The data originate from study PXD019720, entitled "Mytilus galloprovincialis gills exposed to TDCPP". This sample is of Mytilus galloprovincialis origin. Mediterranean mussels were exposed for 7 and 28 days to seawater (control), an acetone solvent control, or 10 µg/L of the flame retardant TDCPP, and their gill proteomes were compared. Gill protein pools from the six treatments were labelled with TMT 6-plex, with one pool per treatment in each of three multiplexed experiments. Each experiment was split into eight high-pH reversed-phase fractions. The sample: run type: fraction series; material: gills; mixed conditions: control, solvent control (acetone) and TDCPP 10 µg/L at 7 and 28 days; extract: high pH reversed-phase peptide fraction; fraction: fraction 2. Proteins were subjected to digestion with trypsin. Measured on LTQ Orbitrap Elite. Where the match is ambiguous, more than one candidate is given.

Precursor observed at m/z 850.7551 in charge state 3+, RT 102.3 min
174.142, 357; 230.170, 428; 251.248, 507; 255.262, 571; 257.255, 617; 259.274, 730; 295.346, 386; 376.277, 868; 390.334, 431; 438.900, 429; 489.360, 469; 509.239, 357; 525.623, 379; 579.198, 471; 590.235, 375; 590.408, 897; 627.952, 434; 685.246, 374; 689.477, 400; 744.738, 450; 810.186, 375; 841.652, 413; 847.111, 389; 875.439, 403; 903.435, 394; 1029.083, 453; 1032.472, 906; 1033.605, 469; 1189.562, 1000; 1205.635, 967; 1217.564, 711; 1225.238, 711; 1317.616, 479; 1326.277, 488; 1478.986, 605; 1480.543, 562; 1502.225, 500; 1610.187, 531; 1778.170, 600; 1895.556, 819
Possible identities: {"TC(+57.02)RGDISIENAQPDGSC(+57.02)VTLK(+229.16)": 0.90}
Modifications: carbamidomethylation on C2, carbamidomethylation on C17 and a TMT 6/10/11-plex tag on K21
Chemical formula: C101[13C]4H177N30[15N]O38S2
Theoretical neutral mass: 2549.2417 Da
Mass error: +0.7 ppm
Explained intensity: 36%
From protein: Uncharacterized protein (MGAL_10B077567, A0A8B6HIW0)
Residues: 482-502
Organism: Mytilus galloprovincialis
Measured neutral mass: 2549.243 Da
Fragment ions: tag ion = 230.170, y1 = 376.277, y2 = 489.360, b5 = 590.235, y3 = 590.408, y4 = 689.477, a8 = 875.439, b8 = 903.435, b9 = 1032.472, a11 = 1189.562, y9 = 1205.635, b11 = 1217.564